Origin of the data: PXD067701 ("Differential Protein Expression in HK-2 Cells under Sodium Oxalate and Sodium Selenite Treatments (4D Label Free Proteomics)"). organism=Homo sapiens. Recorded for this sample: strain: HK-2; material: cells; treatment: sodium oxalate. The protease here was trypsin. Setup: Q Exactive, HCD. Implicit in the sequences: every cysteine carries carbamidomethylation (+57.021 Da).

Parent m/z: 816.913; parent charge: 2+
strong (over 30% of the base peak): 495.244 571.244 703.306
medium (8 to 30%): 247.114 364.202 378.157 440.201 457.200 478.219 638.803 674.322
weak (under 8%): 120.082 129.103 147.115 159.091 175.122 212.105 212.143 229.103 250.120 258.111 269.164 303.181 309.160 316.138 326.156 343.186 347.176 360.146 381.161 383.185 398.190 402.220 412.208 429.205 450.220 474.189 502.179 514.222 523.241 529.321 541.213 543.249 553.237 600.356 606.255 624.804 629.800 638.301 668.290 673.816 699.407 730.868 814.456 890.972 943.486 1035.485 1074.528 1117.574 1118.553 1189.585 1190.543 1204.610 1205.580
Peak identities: 129.103: y1-H2O, 147.115: y1, 229.103: b2, 316.138: b3, 1117.574: y10, 1204.610: y11
Putative IDs:
* MPSLSPTMEEGNIVK, 0.35